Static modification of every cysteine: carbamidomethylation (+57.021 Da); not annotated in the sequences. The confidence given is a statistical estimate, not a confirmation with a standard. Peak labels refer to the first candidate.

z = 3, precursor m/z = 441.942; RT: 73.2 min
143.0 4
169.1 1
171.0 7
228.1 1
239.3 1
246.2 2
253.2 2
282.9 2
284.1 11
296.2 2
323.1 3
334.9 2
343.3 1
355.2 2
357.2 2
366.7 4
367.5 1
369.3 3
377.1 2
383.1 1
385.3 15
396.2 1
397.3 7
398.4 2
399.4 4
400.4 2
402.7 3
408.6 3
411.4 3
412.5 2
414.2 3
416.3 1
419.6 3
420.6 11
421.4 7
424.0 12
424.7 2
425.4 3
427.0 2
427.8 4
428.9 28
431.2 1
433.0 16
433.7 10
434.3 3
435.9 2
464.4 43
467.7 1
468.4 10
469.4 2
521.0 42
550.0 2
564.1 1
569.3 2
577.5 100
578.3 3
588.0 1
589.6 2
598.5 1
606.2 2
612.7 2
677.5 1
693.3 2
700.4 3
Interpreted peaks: 700.4 = y7 | 428.9 = y9++ +GV | 464.4 = y10++ +A | 521.0 = y11++ +L | 577.5 = y12++ +L | 385.3 = y12+++ | 171.0 = b2 +GI | 284.1 = b3 +L | 397.3 = b4 +L | 468.4 = b5 +A | 398.4 = b4 iso1 | 469.4 = b5 iso1
Leading candidate: GILLAGVPGVSRGK
Est. probability: 99%
Could also be: -
Elemental formula: C59H106N18O16
Theoretical neutral mass: 1322.8034 Da
Share of listed intensity explained: 63%
Bonds covered: 5 of 13
Organism: Bacillus subtilis
Observed mass: 1322.804 Da

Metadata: The sample material stems from Bacillus subtilis subsp. subtilis str. 168. Sample details: strain: 168 trp+; material: cells; extract: Lys-C digest; method: LTQ Orbitrap Elite, CID. MS/MS fragmentation: CID. Fragment masses are of low resolution, good to about 0.5 m/z.